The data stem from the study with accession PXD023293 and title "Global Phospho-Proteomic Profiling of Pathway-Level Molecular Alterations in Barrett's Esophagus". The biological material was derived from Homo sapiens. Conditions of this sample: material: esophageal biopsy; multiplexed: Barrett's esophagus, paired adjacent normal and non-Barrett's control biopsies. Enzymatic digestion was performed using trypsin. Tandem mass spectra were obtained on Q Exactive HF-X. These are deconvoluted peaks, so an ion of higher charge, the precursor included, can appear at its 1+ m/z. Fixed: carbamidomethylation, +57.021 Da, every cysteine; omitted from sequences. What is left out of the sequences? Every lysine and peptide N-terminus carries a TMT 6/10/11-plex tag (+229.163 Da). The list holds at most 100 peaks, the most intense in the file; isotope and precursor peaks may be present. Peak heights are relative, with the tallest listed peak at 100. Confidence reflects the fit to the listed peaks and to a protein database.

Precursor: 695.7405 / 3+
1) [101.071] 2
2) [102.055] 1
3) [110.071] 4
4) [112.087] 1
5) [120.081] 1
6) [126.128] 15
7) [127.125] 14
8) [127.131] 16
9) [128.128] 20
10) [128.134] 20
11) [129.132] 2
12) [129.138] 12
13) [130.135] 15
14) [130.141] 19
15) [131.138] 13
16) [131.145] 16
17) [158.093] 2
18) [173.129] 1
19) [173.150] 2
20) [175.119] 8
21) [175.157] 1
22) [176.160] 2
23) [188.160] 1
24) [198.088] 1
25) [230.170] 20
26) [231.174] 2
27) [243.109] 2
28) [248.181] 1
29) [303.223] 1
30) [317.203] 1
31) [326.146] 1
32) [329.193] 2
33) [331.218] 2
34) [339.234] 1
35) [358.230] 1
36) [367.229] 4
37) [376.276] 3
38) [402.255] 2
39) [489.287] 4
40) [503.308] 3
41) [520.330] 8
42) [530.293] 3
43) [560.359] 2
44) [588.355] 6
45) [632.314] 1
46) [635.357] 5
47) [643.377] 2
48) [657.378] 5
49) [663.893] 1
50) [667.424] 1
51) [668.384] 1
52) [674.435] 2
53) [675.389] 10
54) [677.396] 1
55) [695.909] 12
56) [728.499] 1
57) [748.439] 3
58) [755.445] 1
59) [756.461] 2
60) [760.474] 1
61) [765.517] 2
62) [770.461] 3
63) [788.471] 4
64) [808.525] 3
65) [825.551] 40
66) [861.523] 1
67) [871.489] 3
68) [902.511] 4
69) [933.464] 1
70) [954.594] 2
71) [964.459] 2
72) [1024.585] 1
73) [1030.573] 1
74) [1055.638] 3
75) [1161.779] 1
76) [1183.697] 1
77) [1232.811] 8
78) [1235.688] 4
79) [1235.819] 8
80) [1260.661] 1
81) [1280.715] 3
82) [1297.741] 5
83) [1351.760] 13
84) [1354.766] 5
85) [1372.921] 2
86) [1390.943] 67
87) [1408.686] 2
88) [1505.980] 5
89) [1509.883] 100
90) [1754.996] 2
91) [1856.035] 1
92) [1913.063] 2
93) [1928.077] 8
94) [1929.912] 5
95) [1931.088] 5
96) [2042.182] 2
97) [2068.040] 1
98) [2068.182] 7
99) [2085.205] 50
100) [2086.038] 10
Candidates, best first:
* TASVSINQTEPPKVR 99%
Mods: only the fixed ones
Molecular formula: C85[13C]8H159N23[15N]2O28
Calculated mass: 2084.1995 Da
Intensity explained: 51%
Backbone bonds with an ion: 12 of 14
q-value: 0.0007
Order taken from the database: P12-V14
Peak assignments: 2085.21 -> precursor | 825.55 -> y5 | 128.13 -> reporter ion | 128.13 -> reporter ion | 230.17 -> whole tag | 130.14 -> reporter ion | 127.13 -> reporter ion | 131.15 -> reporter ion | 130.14 -> reporter ion | 126.13 -> reporter ion | 127.13 -> reporter ion | 131.14 -> reporter ion | 129.14 -> reporter ion | 675.39 -> b5 | 175.12 -> y1 | 588.36 -> b4 | 1297.74 -> y9 | 657.38 -> b5-18 | 489.29 -> b3 | 788.47 -> b6 | 902.51 -> b7 | 808.53 -> y5-17 | 1055.64 -> y7 | 770.46 -> b6-18 | 1280.72 -> y9-17 | 129.13 -> reporter ion | 331.22 -> b1 | 402.26 -> b2 | 560.36 -> a4 | 954.59 -> y6 | 158.09 -> y1-17 | 101.07 -> imm Q | 231.17 -> whole tag+i | 1755.00 -> y14 | 1030.57 -> b8 | 728.50 -> y4 | 102.06 -> imm E | 303.22 -> a1 | 1183.70 -> y8 | 1260.66 -> b10 | 112.09 -> imm R-17 | 760.47 -> a6